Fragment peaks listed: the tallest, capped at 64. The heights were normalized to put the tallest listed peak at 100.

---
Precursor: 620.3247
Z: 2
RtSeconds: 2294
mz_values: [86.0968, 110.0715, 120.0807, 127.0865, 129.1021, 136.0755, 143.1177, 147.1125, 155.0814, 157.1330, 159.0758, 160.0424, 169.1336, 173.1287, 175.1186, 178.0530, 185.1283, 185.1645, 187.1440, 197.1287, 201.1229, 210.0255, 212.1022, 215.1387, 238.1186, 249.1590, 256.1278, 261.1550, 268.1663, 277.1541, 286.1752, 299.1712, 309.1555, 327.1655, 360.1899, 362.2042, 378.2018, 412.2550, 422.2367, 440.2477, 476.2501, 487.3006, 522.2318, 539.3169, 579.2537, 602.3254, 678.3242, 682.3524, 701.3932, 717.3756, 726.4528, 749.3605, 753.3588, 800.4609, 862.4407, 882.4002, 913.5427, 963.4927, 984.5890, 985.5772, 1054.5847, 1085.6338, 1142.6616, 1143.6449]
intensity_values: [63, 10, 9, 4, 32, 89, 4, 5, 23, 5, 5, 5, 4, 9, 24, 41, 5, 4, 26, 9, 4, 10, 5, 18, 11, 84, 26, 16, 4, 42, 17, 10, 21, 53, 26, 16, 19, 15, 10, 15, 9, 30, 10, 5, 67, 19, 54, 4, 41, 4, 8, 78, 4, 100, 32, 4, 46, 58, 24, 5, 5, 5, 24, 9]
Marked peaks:
ion	m/z
y1	147.1125
y3	261.1550
y4	362.2042
y5	522.2318
y6	579.2537
y7	678.3242
y8	749.3605
y9	862.4407
y10	963.4927
b2	277.1541
b3	378.2018
y1-18	129.1021
b3-18	360.1899
a2	249.1590
int. LA-28	157.1330
int. TG	159.0758
int. LA	185.1283
int. LT-28	187.1440
int. LT-18	197.1287
int. LT	215.1387
int. TLA-18	268.1663
int. TLA	286.1752
immonium L/I	86.0968
immonium Y	136.0755
Match: YLTLAVGC(cam)TGGK
Chance of being right: 99%
PTMs: carbamidomethylation on C8 | Error: +1.6 ppm | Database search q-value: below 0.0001 | From protein: GlmZ(SRNA)-inactivating NTPase (RAM_14125, A0A9R0NVC5) | Position in protein: 242-253

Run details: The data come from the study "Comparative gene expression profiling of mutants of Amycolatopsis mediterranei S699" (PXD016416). Origin (species): Amycolatopsis mediterranei S699. Cells lysed in SDS/DTT buffer with heat-freeze cycles and bead beating, acetone/TCA precipitation, trypsin digestion (in-solution or in-gel), nanoLC C18 reversed-phase with data-dependent MS/MS on an Orbitrap. Digested with trypsin. The measurements were made on Q Exactive.